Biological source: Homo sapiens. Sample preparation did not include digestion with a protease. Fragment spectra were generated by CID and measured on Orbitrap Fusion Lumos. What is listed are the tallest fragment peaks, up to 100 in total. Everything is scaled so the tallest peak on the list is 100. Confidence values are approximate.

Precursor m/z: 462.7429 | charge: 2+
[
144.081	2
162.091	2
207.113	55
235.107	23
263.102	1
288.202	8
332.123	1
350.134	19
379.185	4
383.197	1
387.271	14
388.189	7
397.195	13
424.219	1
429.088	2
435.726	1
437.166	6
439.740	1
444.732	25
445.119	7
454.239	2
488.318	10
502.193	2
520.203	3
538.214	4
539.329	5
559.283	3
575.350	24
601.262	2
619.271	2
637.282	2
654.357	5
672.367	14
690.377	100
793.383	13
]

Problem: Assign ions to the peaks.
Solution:
  288.202 y2
  387.271 y3
  488.318 y4
  575.350 y5
  690.377 y6
  235.107 b2
  350.134 b3
  437.166 b4
  538.214 b5
  637.282 b6
  793.383 b7
  397.195 b7 2+
  672.367 y6-H2O
  332.123 b3-H2O
  520.203 b5-H2O
  619.271 b6-H2O
  388.189 b7-H2O 2+
  207.113 a2
  263.102 internal FD

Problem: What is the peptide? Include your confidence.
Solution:
1) SFDSTVRL, 99%